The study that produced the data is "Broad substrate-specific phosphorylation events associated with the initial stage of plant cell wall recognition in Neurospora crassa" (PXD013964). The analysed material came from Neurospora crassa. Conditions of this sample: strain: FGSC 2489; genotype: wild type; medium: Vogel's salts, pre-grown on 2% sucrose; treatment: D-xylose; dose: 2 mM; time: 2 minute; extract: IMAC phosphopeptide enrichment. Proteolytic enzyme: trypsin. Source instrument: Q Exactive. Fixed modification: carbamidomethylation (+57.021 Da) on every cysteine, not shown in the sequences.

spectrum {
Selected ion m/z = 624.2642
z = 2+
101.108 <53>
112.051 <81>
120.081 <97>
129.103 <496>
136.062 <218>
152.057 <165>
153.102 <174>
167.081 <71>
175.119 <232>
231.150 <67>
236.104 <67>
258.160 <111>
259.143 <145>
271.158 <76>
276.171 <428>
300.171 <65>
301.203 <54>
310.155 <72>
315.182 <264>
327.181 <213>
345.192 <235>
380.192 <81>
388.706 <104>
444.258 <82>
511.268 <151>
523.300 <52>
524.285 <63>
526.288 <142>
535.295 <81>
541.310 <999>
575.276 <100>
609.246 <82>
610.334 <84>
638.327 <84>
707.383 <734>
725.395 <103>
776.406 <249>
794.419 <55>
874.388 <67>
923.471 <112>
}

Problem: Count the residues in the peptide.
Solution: Peptide length = 10 residues.

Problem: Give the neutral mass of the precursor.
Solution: 1246.514 Da, where the mass equals 2 times (m/z − 1.00728).

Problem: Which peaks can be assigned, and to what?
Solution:
m/z 101.108: a(1)
m/z 120.081: F immonium
m/z 175.119: y(1)
m/z 258.160: b(2)-H2O
m/z 259.143: b(2)-NH3
m/z 271.158: y(5)²⁺
m/z 276.171: b(2)
m/z 345.192: b(3)-H3PO4
m/z 444.258: y(4)
m/z 523.300: y(5)-H2O
m/z 524.285: y(5)-NH3
m/z 541.310: y(5)
m/z 575.276: p-H3PO4²⁺
m/z 609.246: b(5)-H3PO4
m/z 610.334: y(6)-H3PO4
m/z 707.383: y(7)-H3PO4
m/z 874.388: y(8)-H3PO4

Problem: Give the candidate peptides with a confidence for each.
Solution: KFS[Phospho]PS[Phospho]PPTAR, secure, 99%

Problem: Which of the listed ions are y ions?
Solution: y1, y4 and y5.